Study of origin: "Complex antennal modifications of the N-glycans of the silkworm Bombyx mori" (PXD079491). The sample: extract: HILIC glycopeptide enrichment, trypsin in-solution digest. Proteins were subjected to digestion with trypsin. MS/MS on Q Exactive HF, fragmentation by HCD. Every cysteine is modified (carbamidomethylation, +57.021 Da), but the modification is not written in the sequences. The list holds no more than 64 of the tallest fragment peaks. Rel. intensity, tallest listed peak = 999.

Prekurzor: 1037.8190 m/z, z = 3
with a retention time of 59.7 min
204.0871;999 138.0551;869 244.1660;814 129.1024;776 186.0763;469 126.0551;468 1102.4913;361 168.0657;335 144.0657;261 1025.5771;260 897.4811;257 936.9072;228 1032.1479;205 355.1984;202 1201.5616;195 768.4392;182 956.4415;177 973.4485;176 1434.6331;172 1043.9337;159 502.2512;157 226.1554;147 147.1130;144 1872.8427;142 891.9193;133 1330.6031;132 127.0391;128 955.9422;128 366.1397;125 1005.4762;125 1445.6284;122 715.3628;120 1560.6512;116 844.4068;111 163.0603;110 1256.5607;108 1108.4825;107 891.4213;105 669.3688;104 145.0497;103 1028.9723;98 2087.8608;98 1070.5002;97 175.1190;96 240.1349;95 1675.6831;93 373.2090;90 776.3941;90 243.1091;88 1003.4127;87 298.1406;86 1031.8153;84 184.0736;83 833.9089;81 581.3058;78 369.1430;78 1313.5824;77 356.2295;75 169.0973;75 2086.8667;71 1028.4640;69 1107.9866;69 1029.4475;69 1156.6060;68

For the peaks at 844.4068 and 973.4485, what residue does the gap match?
Delta = 129.0417; match: glutamate (E) (residue mass 129.0426).

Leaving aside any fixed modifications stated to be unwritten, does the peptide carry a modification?
Negative.

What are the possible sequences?
KVQNQAVEKPAENDDDEVEEENVEEPK
Est. probability: 0.99

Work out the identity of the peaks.
y1 147.1130; y2 244.1660; y3 373.2090; y4 502.2512; y6 715.3628; y7 844.4068; y8 973.4485; y9 1102.4913; y10 1201.5616; y11 1330.6031; y12 1445.6284; y13 1560.6512; y14 1675.6831; y18 2086.8667; y18^2+ 1043.9337; y19^2+ 1107.9866; b3 356.2295; b6 669.3688; b7 768.4392; b8 897.4811; b9 1025.5771; b14^2+ 776.3941; b15^2+ 833.9089; b16^2+ 891.4213; b17^2+ 955.9422; b18^2+ 1005.4762; b25^2+ 1434.6331; y1-H2O 129.1024; y2-H2O 226.1554; y3-H2O 355.1984; y11-NH3 1313.5824; b5-NH3 581.3058; precursor-H2O^3+ 1031.8153; precursor-NH3^3+ 1032.1479; internal PA 169.0973; internal QN 243.1091; internal PAE 298.1406; b16^2+ 13C 891.9193; b17^2+ 13C 956.4415; y19^2+ 13C 1108.4825; y18 13C 2087.8608

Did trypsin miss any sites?
No cut occurred after K1, so the count is 1.

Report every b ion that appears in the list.
b3, b6, b7, b8, b9, b14, b15, b16, b17, b18 and b25.